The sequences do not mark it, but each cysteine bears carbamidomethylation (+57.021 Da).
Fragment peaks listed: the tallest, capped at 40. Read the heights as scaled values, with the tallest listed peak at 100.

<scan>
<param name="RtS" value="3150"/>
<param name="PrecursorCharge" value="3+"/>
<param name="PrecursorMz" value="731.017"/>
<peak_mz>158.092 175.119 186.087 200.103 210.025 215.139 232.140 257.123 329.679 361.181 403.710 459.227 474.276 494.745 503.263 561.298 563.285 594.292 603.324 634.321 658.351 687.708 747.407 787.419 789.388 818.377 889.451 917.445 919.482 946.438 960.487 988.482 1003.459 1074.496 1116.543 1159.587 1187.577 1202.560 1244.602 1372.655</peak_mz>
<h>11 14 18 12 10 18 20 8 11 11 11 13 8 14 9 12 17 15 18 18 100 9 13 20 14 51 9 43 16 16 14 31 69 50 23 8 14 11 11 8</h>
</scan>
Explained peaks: 175.119: y1 +R; 232.140: y2 +G; 361.181: y3 +E; 561.298: y5 +SL; 658.351: y6 +P; 329.679: y6^2; 818.377: y7 +C; 946.438: y8 +Q; 1003.459: y9 +G; 1074.496: y10 +A; 1202.560: y11 +Q; 474.276: b4; 603.324: b5 +E; 789.388: b7 +EG; 917.445: b8 +Q; 459.227: b8^2; 988.482: b9 +A; 494.745: b9^2; 1116.543: b10 +Q; 1187.577: b11 +A; 594.292: b11^2; 1244.602: b12 +G; 1372.655: b13 +Q; 158.092: y1-NH3; 889.451: a8; 960.487: a9; 1159.587: a11; 186.087: internal GQ; 200.103: internal QA; 257.123: internal GQA
Best candidate: FRGLEEGQAQAGQCPSLEGR at M+1, 90%
Modified residues: only the fixed ones | Elemental formula: C90H144N30O32S | Theoretical neutral mass: 2189.0284 Da | Explained intensity: 82% | Species: Homo sapiens | Observed mass: 2190.029 Da (M+1 peak) | Stretches of unproven order: F1-L4, E6-G7, S16-L17

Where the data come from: The specimen is from Homo sapiens. The sample: material: lung tissue; clinical group: lung adenocarcinoma tumor; method: nanoLC-MS/MS, Q Exactive Plus, data-dependent, label-free. enzyme=trypsin. Fragmented by HCD.